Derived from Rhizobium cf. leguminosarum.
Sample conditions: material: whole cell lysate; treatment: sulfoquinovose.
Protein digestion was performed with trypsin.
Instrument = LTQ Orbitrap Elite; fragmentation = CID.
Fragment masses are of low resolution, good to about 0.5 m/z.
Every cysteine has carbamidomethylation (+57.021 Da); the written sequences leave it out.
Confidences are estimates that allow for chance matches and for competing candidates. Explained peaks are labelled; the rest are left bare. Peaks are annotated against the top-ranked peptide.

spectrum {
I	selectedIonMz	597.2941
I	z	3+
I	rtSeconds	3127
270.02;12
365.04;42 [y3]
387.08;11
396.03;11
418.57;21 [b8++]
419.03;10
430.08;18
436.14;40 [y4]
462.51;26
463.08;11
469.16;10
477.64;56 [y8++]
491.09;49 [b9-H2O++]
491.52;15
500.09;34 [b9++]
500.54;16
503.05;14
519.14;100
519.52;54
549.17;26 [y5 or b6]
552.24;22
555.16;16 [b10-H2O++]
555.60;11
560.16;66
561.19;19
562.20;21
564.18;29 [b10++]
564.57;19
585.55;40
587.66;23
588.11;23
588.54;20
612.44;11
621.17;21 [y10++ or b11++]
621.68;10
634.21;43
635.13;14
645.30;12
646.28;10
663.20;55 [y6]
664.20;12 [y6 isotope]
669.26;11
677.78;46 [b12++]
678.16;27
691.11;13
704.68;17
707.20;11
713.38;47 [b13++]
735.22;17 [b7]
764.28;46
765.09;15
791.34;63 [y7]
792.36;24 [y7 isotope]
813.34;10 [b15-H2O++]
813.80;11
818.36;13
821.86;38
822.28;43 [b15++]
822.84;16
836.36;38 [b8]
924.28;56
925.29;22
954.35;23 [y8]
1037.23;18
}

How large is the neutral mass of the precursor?
1788.860 Da, i.e. (m/z − 1.00728) × 3.

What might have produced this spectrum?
{"GVHPASWTYQNIASMK": "99%"}